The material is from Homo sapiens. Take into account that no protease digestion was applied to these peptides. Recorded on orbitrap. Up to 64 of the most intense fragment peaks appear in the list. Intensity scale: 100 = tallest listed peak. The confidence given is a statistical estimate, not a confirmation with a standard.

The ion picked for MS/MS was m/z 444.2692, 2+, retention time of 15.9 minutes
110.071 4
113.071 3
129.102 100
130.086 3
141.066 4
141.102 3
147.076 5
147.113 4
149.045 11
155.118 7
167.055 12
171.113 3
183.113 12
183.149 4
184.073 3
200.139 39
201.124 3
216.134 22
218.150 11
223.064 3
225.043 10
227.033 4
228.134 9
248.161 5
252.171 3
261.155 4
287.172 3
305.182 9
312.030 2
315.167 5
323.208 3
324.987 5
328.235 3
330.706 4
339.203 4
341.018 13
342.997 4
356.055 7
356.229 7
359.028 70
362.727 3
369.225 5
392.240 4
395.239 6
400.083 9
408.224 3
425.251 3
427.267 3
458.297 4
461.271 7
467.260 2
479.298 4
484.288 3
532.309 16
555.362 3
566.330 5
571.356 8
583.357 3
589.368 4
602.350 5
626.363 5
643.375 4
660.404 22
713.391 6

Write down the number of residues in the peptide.
The peptide has 9 residues.

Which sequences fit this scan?
NLKAGVSKA - 99%

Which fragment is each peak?
- a2+, 200.139
- y2-NH3+, 201.124
- y2+, 218.150
- b2+, 228.134
- y3-H2O+, 287.172
- y3+, 305.182
- internal AGVS, 315.167
- a3+, 328.235
- y7++, 330.706
- b3-NH3+, 339.203
- b3+, 356.229
- b4+, 427.267
- y5+, 461.271
- b5-NH3+, 467.260
- b5+, 484.288
- y6+, 532.309
- a6+, 555.362
- b6-NH3+, 566.330
- b6+, 583.357
- y7-NH3+, 643.375
- y7+, 660.404

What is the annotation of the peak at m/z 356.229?
At m/z 356.229 the ion is b3+, which denotes the first 3 residues (NLK), charge 1+.

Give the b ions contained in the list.
b2, b3, b4, b5 and b6.